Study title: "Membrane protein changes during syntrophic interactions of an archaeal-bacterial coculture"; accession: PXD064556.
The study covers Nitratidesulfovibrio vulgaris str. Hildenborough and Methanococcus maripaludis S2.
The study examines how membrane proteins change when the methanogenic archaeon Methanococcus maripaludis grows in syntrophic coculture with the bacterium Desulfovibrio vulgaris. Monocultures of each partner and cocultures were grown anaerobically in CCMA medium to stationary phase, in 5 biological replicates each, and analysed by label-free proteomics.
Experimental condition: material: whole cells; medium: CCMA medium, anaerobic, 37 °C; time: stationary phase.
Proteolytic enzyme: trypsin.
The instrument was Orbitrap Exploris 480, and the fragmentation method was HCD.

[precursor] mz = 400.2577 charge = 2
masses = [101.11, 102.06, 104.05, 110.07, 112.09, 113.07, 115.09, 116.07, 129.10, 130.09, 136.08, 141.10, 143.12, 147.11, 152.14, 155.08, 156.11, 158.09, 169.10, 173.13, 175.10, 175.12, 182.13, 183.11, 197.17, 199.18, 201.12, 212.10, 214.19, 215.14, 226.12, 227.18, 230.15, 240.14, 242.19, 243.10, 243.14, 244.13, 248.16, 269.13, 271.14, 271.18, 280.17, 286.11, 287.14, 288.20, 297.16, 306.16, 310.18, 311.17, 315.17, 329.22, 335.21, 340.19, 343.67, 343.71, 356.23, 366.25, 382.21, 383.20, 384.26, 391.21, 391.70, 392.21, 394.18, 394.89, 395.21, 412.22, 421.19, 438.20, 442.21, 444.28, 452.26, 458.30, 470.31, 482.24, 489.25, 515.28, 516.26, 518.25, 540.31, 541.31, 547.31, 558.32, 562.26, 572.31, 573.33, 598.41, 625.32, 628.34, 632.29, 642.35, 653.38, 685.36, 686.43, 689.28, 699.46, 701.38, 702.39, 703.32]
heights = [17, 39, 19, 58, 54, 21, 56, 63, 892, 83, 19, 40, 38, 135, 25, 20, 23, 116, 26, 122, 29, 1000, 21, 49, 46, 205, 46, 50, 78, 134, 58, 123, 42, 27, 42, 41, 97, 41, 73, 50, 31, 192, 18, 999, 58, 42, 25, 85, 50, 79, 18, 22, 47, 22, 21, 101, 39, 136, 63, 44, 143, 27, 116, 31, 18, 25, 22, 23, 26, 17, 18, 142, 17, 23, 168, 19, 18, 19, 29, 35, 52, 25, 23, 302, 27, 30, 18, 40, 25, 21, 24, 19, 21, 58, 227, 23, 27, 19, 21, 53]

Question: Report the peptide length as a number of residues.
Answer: Length: 7 residues.

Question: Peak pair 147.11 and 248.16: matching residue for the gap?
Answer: The interval measures 101.05 and matches threonine (T), residue mass 101.05.

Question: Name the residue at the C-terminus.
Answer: Lysine [K].

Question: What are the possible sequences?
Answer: IKNPVTK, 0.90

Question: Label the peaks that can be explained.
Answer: 101.11 is imm K; 129.10 is y1-H2O; 130.09 is y1-NH3; 147.11 is y1; 214.19 is a2; 230.15 is y2-H2O; 242.19 is b2; 248.16 is y2; 329.22 is y3-H2O; 335.21 is y6-NH3++; 343.71 is y6++; 356.23 is b3; 444.28 is y4; 540.31 is y5-H2O; 541.31 is y5-NH3; 686.43 is y6

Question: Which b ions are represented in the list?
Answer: b2 and b3.

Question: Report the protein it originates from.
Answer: Leucine--tRNA ligase (leuS, Q6LZD2, Methanococcus maripaludis), residues 313 to 319.